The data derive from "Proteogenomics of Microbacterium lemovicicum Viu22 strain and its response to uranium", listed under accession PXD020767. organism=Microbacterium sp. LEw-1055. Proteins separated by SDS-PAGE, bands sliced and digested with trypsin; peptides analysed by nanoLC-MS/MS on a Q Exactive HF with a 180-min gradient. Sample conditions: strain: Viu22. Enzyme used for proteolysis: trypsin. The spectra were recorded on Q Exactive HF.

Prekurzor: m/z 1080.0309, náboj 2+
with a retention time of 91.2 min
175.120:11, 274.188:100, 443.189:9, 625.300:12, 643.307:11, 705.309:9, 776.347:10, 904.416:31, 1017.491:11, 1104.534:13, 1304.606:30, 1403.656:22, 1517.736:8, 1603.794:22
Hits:
1. AADAGGISLVAESIGAAGSGDDVR, 99%
PTMs: none | Calculated mass: 2158.0502 Da | Share of listed intensity explained: 97% | Cleavages seen: 12 of 23 | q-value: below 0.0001 | Measured neutral mass: 2158.047 Da | Order not shown by the fragments: A1-G6, A11-E12, G15-A16, G18-D22
Fragment assignments: 274.188 -> y2; 904.416 -> y10; 1304.606 -> y14; 1603.794 -> y17; 1403.656 -> y15; 1104.534 -> y12; 625.300 -> b8-18; 1017.491 -> y11; 643.307 -> b8; 175.120 -> y1; 776.347 -> y8; 443.189 -> b6; 705.309 -> y7